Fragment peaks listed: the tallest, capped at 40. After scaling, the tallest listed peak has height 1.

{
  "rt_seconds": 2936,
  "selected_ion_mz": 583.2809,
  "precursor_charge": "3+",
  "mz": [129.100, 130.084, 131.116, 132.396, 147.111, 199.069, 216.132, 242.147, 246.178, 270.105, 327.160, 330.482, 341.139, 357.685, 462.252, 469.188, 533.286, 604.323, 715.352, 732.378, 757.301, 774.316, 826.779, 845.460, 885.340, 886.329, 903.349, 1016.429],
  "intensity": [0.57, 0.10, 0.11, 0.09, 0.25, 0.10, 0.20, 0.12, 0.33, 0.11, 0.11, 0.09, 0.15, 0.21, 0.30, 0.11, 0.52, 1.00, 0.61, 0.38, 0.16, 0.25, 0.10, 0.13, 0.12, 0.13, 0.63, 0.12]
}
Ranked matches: {"SKEENGEELQAASEVK": "99%"}
Modifications: none | Elemental formula: C71H118N20O31 | Precursor error: -3.6 ppm | Matched intensity: 84% | Bond coverage: 9 of 15 | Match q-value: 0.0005 | Measured neutral mass: 1746.821 Da | Residues whose order the peaks leave open: S1-K2, E3-E7, S13-E14
Ions assigned:
604.323 → y6
903.349 → b8
715.352 → y7-NH3
129.100 → y1-H2O
533.286 → y5
732.378 → y7
246.178 → y2
462.252 → y4
774.316 → b7
147.111 → y1
357.685 → y7-H2O++
216.132 → b2
886.329 → b8-NH3
845.460 → y8
885.340 → b8-H2O
242.147 → LQ internal
327.160 → b3-H2O
130.084 → y1-NH3

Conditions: RNA-centric pull-down of plant proteins with RNA fragment baits; proteomic LC-MS/MS on an Orbitrap Exploris 480. Sample conditions: organism: Nicotiana benthamiana. The peptides come from proteins digested with trypsin. Spectra were recorded on Orbitrap Exploris 480 using HCD fragmentation.